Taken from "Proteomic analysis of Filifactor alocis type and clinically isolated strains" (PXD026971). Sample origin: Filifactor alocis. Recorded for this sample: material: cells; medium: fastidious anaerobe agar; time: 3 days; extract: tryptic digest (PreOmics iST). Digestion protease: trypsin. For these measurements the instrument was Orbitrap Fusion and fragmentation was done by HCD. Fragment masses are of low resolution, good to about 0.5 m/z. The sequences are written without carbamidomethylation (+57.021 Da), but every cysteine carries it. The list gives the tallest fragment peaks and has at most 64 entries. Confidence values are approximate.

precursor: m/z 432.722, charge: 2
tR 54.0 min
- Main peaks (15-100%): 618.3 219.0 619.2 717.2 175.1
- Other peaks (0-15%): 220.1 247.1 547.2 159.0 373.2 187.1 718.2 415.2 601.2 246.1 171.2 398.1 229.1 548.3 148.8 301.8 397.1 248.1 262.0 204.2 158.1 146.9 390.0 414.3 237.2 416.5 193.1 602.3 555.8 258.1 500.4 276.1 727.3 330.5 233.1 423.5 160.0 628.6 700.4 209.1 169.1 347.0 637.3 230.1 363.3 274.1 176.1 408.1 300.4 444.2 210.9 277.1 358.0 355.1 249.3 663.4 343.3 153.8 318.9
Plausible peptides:
#1 FVADWAR (prob. 0.99)
Monoisotopic mass: 863.4290 Da
Explained intensity: 62%
Bond coverage: 5 of 6
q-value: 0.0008
Species: Filifactor alocis
Neutral mass: 863.429 Da
Fragment ions:
- 158.1: y(1)-NH3
- 159.0: Imm-W
- 175.1: y(1)
- 219.0: a(2)
- 246.1: y(2)
- 247.1: b(2)
- 547.2: y(4)
- 548.3: y(4) 13C
- 618.3: y(5)
- 717.2: y(6)
- 718.2: y(6) 13C